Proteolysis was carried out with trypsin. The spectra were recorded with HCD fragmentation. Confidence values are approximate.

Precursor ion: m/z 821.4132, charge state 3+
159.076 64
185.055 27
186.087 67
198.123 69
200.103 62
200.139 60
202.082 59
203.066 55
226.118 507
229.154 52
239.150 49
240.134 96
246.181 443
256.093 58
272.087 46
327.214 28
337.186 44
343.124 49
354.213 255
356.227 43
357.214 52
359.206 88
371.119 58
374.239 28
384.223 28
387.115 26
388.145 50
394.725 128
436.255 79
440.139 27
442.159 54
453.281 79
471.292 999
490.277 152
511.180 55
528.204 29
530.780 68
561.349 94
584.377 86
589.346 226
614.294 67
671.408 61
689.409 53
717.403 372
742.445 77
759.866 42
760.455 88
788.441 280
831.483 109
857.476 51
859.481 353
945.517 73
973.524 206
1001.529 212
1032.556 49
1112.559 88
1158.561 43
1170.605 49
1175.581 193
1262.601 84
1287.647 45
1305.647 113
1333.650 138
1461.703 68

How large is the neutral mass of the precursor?
That works out to 2461.218 Da: (m/z − 1.00728) × 3.

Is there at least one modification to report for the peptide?
No, nothing to report.

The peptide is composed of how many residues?
Number of residues: 24.

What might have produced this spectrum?
RGIYVQAANSDSAQGSDASLPQKV
Posterior probability: 99%

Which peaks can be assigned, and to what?
159.076 is internal SA; 185.055 is internal SD-18; 186.087 is internal AN; 198.123 is internal PQ-28; 200.103 is internal QA; 202.082 is internal NS; 203.066 is internal SD; 226.118 is internal PQ; 229.154 is y2-17; 246.181 is y2; 327.214 is b3; 354.213 is internal PQK; 356.227 is y3-18; 357.214 is y3-17; 359.206 is b6(2+); 374.239 is y3; 388.145 is internal ANSD; 394.725 is b7(2+); 453.281 is y4-18; 471.292 is y4; 490.277 is b4; 530.780 is b10(2+); 561.349 is a5; 584.377 is y5; 589.346 is b5; 671.408 is y6; 689.409 is a6; 717.403 is b6; 742.445 is y7; 759.866 is b15(2+); 788.441 is b7; 831.483 is a8; 857.476 is y8; 859.481 is b8; 973.524 is b9; 1001.529 is y10; 1112.559 is y11-17; 1158.561 is b11-17; 1175.581 is b11; 1262.601 is b12; 1287.647 is y13; 1305.647 is a13; 1333.650 is b13; 1461.703 is b14

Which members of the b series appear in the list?
b3, b4, b5, b6, b7, b8, b9, b10, b11, b12, b13, b14 and b15.